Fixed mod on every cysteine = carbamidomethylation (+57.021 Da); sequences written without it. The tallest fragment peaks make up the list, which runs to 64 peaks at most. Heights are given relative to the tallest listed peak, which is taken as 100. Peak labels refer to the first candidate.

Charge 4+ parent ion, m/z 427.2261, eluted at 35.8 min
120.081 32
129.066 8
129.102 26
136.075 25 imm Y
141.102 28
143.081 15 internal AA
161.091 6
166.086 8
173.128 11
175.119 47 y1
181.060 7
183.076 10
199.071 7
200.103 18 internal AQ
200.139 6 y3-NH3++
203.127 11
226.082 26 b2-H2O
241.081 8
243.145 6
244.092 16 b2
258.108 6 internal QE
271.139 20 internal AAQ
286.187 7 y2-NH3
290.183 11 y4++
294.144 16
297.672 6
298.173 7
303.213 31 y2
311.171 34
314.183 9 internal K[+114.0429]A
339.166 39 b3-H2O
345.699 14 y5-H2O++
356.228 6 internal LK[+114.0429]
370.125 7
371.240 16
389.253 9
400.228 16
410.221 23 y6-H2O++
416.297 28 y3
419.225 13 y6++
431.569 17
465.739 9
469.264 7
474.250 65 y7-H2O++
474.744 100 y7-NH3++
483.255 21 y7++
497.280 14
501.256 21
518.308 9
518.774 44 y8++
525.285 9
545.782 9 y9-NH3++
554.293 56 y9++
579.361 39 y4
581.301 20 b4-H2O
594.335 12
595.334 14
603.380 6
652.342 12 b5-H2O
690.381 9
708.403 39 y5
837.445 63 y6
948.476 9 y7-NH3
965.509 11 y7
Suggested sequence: ENLK[+114.0429]AAQEEYIKR
ID confidence: 99%
PTMs: a diglycine remnant of ubiquitin on K4; Calculated mass: 1704.8795 Da; Intensity explained: 68%; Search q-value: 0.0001; Observed mass: 1704.875 Da; Order taken from the database: E1-N2, L3-K4

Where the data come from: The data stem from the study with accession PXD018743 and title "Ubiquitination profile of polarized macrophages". Material from Mus musculus was analysed. Experimental condition: material: macrophages; treatment: lipopolysaccharide; extract: K-ε-GG ubiquitin remnant peptide enrichment. Proteins were proteolysed with trypsin. Mass spectrometer Q Exactive, fragmentation HCD.